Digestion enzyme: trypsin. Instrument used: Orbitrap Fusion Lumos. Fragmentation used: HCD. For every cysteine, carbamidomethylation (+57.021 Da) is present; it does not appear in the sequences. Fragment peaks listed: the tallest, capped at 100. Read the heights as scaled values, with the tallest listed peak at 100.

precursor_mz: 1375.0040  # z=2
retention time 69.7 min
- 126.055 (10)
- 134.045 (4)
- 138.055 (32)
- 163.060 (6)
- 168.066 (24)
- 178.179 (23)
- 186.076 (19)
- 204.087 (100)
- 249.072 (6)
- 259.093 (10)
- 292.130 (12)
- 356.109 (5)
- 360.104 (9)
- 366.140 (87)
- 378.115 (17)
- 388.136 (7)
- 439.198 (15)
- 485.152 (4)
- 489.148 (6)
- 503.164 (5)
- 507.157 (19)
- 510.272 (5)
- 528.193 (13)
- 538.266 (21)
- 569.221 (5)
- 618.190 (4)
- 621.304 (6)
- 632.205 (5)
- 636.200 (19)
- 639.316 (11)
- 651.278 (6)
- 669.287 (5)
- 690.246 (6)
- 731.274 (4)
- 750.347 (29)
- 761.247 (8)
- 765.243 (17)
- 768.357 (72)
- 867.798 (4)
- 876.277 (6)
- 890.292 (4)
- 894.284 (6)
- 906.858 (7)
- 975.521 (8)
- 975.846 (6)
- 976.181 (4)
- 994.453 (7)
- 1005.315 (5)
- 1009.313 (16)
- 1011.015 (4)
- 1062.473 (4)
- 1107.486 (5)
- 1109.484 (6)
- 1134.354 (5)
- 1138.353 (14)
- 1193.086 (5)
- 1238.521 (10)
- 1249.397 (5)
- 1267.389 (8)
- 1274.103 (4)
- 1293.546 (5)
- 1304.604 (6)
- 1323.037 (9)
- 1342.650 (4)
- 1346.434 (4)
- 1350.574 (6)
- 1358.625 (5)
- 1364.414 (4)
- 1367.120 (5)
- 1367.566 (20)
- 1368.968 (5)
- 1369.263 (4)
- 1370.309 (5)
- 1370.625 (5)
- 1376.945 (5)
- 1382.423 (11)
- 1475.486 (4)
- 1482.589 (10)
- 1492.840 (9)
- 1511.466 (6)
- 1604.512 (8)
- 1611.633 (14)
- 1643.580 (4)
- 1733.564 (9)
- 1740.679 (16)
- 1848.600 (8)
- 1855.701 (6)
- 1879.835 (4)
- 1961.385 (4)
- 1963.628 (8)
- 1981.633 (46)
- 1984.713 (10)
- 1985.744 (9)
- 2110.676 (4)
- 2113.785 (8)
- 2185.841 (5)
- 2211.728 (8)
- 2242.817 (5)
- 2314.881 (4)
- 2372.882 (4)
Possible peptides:
- YQFVTEPEDEEDEEDEEEEEDD | almost certain, 99%
PTMs: none
Chemical formula: C112H153N23O58
Theoretical neutral mass: 2747.9730 Da
Precursor error: +7.4 ppm
Explained intensity: 48%
Bond coverage: 19 of 21
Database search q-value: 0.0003
Measured neutral mass: 2747.993 Da
Ions assigned:
mz,ion
768.357,b6
1981.633,y16
750.347,b6-H2O
538.266,b4
1367.566,b11
507.157,y4
636.200,y5
765.243,y6
378.115,y3
1009.313,y8
1740.679,b14
439.198,b3
1138.353,y9
1611.633,b13
292.130,b2
639.316,b5
1382.423,y11
1238.521,b10
1482.589,b12
259.093,int. EE
360.104,y3-H2O
2113.785,b17
1963.628,y16-H2O
1267.389,y10
2211.728,y18
994.453,b8
388.136,int. EEE
1855.701,b15
489.148,y4-H2O
1109.484,b9
621.304,b5-H2O
876.277,y7-H2O
249.072,y2
894.284,y7
1511.466,y12
2242.817,b18
503.164,int. EDEE
510.272,a4
1249.397,y10-H2O
134.045,y1
1364.414,y11-H2O
618.190,y5-H2O
2110.676,y17